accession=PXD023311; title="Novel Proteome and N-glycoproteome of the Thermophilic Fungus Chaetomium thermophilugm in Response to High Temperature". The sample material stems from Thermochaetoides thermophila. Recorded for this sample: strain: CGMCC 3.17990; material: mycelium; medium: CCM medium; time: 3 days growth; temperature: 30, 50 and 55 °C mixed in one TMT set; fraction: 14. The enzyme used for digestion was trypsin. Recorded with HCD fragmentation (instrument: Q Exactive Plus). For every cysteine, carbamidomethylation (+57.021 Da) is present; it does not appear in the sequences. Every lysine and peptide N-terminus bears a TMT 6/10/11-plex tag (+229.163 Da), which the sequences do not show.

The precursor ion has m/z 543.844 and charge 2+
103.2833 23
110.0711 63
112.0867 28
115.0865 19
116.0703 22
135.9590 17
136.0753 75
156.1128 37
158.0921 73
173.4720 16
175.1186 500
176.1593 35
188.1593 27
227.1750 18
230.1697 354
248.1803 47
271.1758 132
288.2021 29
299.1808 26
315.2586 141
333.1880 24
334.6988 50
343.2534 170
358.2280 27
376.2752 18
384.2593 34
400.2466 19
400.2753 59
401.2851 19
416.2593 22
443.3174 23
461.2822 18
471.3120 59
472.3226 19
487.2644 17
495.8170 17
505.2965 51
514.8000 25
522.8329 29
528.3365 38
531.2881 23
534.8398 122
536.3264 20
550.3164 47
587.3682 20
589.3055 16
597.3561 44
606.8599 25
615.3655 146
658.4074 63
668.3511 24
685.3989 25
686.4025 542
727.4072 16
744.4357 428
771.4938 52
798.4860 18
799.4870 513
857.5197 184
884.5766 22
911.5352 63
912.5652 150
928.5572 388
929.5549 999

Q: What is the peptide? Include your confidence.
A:
1) LGAGSALLR (confidence 0.99)

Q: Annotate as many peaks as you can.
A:
mz,ion
112.0867,imm R-NH3
158.0921,y1-NH3
175.1186,y1
227.1750,int. LL
230.1697,tag ion
271.1758,y2-NH3
288.2021,y2
315.2586,a1
343.2534,b1
384.2593,y3-NH3
400.2753,b2
401.2851,y3
443.3174,a3
471.3120,b3
472.3226,y4
528.3365,b4
534.8398,prec-H2O++
587.3682,a5
597.3561,b5-H2O
615.3655,b5
658.4074,a6
686.4025,b6
727.4072,y8-NH3
744.4357,y8
771.4938,a7
799.4870,b7
884.5766,a8
912.5652,b8

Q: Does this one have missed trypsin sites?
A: No site was missed.

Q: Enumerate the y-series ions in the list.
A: y1, y2, y3, y4 and y8.